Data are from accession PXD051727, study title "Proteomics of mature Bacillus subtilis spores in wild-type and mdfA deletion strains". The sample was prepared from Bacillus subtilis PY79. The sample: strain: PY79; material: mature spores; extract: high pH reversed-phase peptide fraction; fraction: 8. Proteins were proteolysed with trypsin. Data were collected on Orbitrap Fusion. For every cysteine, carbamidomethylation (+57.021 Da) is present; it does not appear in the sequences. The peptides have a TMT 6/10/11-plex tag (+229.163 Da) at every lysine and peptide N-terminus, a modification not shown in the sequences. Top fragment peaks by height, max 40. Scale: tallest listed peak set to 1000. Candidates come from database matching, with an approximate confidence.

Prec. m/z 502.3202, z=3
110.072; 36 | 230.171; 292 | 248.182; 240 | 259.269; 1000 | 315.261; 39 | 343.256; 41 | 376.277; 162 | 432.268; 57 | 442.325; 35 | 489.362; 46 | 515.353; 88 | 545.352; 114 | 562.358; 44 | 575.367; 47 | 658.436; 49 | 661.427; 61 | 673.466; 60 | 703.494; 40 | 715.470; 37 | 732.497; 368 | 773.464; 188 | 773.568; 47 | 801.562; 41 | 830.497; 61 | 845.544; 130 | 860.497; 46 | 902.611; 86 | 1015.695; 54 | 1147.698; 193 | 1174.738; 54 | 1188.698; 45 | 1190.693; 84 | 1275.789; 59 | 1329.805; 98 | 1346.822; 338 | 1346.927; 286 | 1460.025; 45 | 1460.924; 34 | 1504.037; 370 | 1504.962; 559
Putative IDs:
1. TTLLDSIRK (confidence 99%)
Mods: only the fixed ones
Theoretical neutral mass: 1503.9390 Da
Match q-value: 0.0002
Protein: Translation initiation factor IF-2 (infB, P17889)
Residues: 233-241
Taxon: Bacillus subtilis
Precursor neutral mass: 1503.939 Da
Order not shown by the fragments: I7-R8
Fragment assignments:
110.072; 36 <none> | 230.171; 292 <intact tag> | 248.182; 240 <none> | 259.269; 1000 <none> | 315.261; 39 <none> | 343.256; 41 <none> | 376.277; 162 <y1> | 432.268; 57 <b2> | 442.325; 35 <none> | 489.362; 46 <none> | 515.353; 88 <y2-NH3> | 545.352; 114 <b3> | 562.358; 44 <none> | 575.367; 47 <none> | 658.436; 49 <b4> | 661.427; 61 <none> | 673.466; 60 <none> | 703.494; 40 <none> | 715.470; 37 <y4-NH3> | 732.497; 368 <y4> | 773.464; 188 <b5> | 773.568; 47 <none> | 801.562; 41 <none> | 830.497; 61 <y5-NH3> | 845.544; 130 <none> | 860.497; 46 <b6> | 902.611; 86 <none> | 1015.695; 54 <none> | 1147.698; 193 <none> | 1174.738; 54 <y8> | 1188.698; 45 <none> | 1190.693; 84 <none> | 1275.789; 59 <none> | 1329.805; 98 <none> | 1346.822; 338 <none> | 1346.927; 286 <none> | 1460.025; 45 <none> | 1460.924; 34 <none> | 1504.037; 370 <none> | 1504.962; 559 <precursor>